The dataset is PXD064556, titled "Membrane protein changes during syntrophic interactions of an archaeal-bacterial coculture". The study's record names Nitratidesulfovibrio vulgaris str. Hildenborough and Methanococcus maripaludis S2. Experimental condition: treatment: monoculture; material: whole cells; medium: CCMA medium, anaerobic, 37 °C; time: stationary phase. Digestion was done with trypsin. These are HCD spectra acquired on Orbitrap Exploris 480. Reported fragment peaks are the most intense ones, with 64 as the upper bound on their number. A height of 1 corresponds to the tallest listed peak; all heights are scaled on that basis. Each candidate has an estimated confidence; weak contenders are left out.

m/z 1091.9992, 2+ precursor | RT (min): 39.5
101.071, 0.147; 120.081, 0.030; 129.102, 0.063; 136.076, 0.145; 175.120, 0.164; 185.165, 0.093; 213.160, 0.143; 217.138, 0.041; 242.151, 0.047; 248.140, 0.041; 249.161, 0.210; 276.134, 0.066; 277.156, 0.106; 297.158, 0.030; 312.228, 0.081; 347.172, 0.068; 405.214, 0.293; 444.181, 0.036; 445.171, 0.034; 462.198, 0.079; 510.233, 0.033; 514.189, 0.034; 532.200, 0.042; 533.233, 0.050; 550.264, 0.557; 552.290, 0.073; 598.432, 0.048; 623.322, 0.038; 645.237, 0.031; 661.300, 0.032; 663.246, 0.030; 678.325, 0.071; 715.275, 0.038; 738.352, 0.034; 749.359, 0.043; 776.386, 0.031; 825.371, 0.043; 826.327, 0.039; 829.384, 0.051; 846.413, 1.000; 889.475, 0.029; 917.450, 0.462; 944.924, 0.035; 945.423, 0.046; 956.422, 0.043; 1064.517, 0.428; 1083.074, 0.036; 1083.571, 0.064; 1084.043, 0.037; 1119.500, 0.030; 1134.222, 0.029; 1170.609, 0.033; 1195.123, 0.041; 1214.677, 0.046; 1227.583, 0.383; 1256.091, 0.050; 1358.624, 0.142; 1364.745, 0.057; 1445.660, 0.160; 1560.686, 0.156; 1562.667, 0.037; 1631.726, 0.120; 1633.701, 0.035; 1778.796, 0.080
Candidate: YIQFADSMYFAPAQPYDR
Match probability: 0.99
Also possible: none found
PTMs: none | Elemental formula: C102H139N23O29S | Calculated monoisotopic mass: 2181.9830 Da | Explained intensity: 79% | Bonds covered: 14 of 17 | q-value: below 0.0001 | Taxon: Methanococcus maripaludis
Annotation: 175.120 = y1; 550.264 = y4; 678.325 = y5; 749.359 = y6; 846.413 = y7; 917.450 = y8; 1064.517 = y9; 1227.583 = y10; 1358.624 = y11; 1445.660 = y12; 1560.686 = y13; 1631.726 = y14; 1778.796 = y15; 277.156 = b2; 405.214 = b3; 623.322 = b5; 738.352 = b6; 956.422 = b8; 533.233 = y4-NH3; 661.300 = y5-NH3; 829.384 = y7-NH3; 944.924 = y16-H2O 2+; 945.423 = y16-NH3 2+; 249.161 = a2; 242.151 = internal IQ; 248.140 = internal QF-CO; 276.134 = internal QF; 297.158 = internal PAQ; 347.172 = internal QFA; 462.198 = internal QFAD; 101.071 = immonium Q; 120.081 = immonium F; 136.076 = immonium Y